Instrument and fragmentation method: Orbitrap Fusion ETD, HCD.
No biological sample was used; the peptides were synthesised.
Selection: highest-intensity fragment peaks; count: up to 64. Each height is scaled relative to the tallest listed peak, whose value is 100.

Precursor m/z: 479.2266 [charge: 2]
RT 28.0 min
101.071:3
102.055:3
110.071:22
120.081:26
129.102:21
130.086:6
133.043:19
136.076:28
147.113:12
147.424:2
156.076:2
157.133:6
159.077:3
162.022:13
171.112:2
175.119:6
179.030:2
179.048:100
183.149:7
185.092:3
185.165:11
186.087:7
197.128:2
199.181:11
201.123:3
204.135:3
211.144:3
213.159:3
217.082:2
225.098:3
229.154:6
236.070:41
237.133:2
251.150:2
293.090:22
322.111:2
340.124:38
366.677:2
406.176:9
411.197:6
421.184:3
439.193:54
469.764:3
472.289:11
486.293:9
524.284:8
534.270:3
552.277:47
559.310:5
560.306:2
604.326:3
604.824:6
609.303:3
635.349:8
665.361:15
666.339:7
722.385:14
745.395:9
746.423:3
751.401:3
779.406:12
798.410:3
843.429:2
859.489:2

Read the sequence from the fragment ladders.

The precursor ion (m/z 479.2266, charge 2+) has a neutral mass of 956.439 Da.

y ladder as read from the C-terminus, with water plus a proton (19.018) as the base:
y1 179.048: +160.030 = C(+57.02)
y2 236.070: +57.022 = G
y3 293.090: +57.020 = G
y4 406.176: +113.086 = L/I
Beyond the last y ion, up to the whole peptide (MH+): 551.27 = a gap that this step does not resolve

b ladder, read from the N-terminal end, beginning with a proton (1.007):
b? 340.124: +339.117 = a gap that this step does not resolve
b? 439.193: +99.069 = V
b? 552.277: +113.084 = L/I
b? 665.361: +113.084 = L/I
b? 722.385: +57.024 = G
b? 779.406: +57.021 = G
Final b -> MH+ less water: 160.03 = C(+57.02)

Putting the steps together: <339.117>VLLGGC(+57.02). This is not a full sequence. Read L as L or I.

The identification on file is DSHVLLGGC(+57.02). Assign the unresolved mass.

339.117 = DSH (calculated 339.118)
The whole peptide comes to 956.439 Da, against 956.439 measured.

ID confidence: confident, 99%
Fragment ions:
| m/z | ion |
|---|---|
| 110.071 | immonium H |
| 133.043 | immonium C(cam) |
| 171.112 | LG internal |
| 179.048 | y1 |
| 185.165 | VL-CO internal |
| 213.159 | VL internal |
| 225.098 | SH internal |
| 236.070 | y2 |
| 237.133 | HV internal |
| 293.090 | y3 |
| 322.111 | b3-H2O |
| 340.124 | b3 |
| 406.176 | y4 |
| 411.197 | a4 |
| 421.184 | b4-H2O |
| 439.193 | b4 |
| 524.284 | a5 |
| 534.270 | b5-H2O |
| 552.277 | b5 |
| 665.361 | b6 |
| 722.385 | b7 |
| 751.401 | a8 |
| 779.406 | b8 |